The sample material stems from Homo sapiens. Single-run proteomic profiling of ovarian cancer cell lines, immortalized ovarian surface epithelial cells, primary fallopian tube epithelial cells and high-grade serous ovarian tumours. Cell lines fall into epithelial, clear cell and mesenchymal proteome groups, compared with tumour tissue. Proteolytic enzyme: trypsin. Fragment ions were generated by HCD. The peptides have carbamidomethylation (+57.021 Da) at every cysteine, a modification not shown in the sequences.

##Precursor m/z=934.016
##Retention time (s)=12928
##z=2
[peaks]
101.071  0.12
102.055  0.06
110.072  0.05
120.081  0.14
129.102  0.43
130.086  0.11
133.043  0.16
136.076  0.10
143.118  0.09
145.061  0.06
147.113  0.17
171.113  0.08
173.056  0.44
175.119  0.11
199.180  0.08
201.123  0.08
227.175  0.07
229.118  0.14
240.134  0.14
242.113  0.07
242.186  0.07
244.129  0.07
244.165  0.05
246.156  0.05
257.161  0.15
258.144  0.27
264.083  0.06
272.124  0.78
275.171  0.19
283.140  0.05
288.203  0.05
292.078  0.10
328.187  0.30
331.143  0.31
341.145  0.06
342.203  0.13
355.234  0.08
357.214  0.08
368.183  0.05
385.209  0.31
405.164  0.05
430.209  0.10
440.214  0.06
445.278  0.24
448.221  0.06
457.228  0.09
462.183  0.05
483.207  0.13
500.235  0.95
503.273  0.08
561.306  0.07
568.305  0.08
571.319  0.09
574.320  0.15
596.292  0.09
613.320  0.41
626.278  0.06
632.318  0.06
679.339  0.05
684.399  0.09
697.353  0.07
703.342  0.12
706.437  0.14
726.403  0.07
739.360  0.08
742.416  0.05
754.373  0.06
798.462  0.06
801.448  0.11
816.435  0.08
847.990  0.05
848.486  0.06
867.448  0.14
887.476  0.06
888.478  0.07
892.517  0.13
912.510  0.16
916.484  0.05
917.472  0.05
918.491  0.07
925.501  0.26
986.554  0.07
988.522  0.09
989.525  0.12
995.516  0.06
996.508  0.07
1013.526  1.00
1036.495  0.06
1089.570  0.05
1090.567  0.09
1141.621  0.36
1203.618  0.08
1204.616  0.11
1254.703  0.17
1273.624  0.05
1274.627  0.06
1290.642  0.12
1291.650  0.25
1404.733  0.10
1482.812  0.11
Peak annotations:
m/z 147.113: y1
m/z 275.171: y2
m/z 445.278: y4
m/z 574.320: y5
m/z 801.448: y7
m/z 1013.526: y9
m/z 1141.621: y10
m/z 571.319: y10^2
m/z 1254.703: y11
m/z 684.399: y12^2
m/z 1482.812: y13
m/z 798.462: y14^2
m/z 847.990: y15^2
m/z 173.056: b1
m/z 272.124: b2
m/z 385.209: b3
m/z 500.235: b4
m/z 613.320: b5
m/z 726.403: b6
m/z 129.102: y1-18
m/z 130.086: y1-17
m/z 257.161: y2-18
m/z 258.144: y2-17
m/z 995.516: y9-18
m/z 996.508: y9-17
m/z 1404.733: b12-18
m/z 145.061: a1
m/z 244.129: a2
m/z 357.214: a3
m/z 925.501: p-17^2
m/z 143.118: internal GI-28
m/z 171.113: internal GI
m/z 199.180: internal LL-28
m/z 201.123: internal ID-28
m/z 227.175: internal LL
m/z 229.118: internal ID
m/z 242.186: internal LK
m/z 328.187: internal VID
m/z 341.145: internal PDQ
m/z 342.203: internal IDL
m/z 440.214: internal PDQV
m/z 626.278: internal PDQVEG
m/z 101.071: imm Q
m/z 102.055: imm E
m/z 848.486: y15^2 M+1
Shortlist: {"(carb)-EVIDLLKPDQVEGIQK": "99%"}
Chemical formula: C82H139N21O28; Calculated monoisotopic mass: 1866.0098 Da; Protein's organism: Homo sapiens; Order not fixed by the main ion series: P8-D9, Q10-V11, G13-I14